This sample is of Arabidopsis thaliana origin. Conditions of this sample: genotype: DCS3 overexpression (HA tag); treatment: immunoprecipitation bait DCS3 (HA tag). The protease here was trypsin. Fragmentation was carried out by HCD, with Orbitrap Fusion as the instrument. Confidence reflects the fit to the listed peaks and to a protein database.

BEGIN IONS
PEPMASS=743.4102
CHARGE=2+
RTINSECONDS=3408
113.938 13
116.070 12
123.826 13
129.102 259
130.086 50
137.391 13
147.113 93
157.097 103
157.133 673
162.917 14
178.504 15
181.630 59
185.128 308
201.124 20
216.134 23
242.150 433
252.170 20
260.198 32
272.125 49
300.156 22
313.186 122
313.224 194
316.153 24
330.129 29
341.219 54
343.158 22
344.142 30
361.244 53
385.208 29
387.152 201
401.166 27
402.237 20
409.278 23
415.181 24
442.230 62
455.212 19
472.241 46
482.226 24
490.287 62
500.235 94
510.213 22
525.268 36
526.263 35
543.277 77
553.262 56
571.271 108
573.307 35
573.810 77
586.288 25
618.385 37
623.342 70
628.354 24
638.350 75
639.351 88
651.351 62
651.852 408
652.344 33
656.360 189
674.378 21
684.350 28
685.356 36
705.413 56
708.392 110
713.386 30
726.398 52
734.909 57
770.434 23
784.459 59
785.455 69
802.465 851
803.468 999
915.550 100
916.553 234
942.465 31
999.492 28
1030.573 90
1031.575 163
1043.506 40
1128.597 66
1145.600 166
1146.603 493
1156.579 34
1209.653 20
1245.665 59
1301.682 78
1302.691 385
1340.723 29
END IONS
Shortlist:
* AIGVDDIPSKETLK (99%)
Chemical formula: C65H112N16O23 | Mass error: -1.9 ppm | Bond coverage: 12 of 13 | Observed mass: 1484.806 Da | Specificity: one end was not made by the enzyme | Residues whose order the peaks leave open: A1-I2
Annotated peaks:
147.113 y1
260.198 y2
361.244 y3
490.287 y4
618.385 y5
705.413 y6
802.465 y7
915.550 y8
1030.573 y9
1145.600 y10
573.307 y10(2+)
1301.682 y12
651.351 y12(2+)
185.128 b2
242.150 b3
341.219 b4
571.271 b6
684.350 b7
129.102 y1-H2O
130.086 y1-NH3
784.459 y7-H2O
553.262 b6-H2O
157.133 a2
313.224 a4
543.277 a6
656.360 a7
272.125 int GVD
313.186 int PSK
330.129 int VDD
344.142 int DDI
385.208 int IGVD
387.152 int GVDD
442.230 int PSKE